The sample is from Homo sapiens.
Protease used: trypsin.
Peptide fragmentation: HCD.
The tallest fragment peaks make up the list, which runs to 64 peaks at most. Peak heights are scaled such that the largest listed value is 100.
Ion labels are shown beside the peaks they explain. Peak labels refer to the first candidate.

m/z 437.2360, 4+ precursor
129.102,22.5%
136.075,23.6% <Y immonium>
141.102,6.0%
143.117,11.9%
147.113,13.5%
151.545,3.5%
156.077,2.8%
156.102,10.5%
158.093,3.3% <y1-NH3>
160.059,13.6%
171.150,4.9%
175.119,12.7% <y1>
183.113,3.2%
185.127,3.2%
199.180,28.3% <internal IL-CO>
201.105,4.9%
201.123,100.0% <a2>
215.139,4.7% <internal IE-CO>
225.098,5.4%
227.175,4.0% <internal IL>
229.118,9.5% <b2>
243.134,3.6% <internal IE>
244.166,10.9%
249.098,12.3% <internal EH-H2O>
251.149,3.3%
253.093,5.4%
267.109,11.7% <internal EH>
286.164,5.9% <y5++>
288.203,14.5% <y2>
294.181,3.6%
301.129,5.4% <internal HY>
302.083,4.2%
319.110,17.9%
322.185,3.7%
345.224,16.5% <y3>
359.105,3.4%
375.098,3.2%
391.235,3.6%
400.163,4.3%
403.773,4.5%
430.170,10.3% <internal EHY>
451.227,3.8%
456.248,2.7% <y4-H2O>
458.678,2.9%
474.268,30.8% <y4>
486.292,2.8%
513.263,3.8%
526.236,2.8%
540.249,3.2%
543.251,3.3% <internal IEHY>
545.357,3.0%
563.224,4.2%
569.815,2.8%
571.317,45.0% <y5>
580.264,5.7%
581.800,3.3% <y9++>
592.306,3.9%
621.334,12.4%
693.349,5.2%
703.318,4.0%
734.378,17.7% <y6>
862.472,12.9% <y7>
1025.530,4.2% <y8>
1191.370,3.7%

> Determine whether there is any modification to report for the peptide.
Nope.

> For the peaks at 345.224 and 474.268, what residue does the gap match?
Delta = 129.044; match: glutamate (E) (residue mass 129.043).

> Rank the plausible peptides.
DILIEHYKYPEGIR (99%)

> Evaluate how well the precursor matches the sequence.
m/z (calc) = 437.2360; error = 0.0 ppm.

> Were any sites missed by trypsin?
1; cleavage was missed after K8.

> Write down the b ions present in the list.
b2.

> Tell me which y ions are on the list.
y1, y2, y3, y4, y5, y6, y7, y8 and y9.